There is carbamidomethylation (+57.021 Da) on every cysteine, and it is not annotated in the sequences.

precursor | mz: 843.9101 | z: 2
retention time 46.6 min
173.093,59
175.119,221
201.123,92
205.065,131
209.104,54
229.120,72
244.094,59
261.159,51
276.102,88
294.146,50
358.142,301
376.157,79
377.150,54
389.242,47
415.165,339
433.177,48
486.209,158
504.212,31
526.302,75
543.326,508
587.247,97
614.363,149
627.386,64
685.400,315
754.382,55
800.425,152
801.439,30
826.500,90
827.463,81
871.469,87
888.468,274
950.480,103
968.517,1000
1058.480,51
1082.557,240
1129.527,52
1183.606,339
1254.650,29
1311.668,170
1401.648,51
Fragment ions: 173.09 = internal AT, 175.12 = y1, 201.12 = a2, 205.07 = internal M[Oxidation]G, 229.12 = b2, 276.10 = internal M[Oxidation]GA, 358.14 = b3-H2O, 376.16 = b3, 377.15 = internal M[Oxidation]GAT, 415.17 = b4-H2O, 433.18 = b4, 486.21 = b5-H2O, 504.21 = b5, 526.30 = y5-NH3, 543.33 = y5, 587.25 = b6-H2O, 614.36 = y6, 685.40 = y7, 800.43 = y8, 871.47 = y9, 968.52 = y10, 1082.56 = y11, 1183.61 = y12, 1254.65 = y13, 1311.67 = y14
Likeliest peptide: EVM[Oxidation]GATNPADAAPGTIR
Conf.: 0.99
Lower-ranked matches: none in contention
Elemental formula: C69H115N21O26S
Theoretical neutral mass: 1685.8043 Da
Error: +0.8 ppm
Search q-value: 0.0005
Neutral mass: 1685.806 Da
Order not shown by the fragments: E1-V2, P13-I16

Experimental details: Cleaved with trypsin. Source instrument: Q Exactive.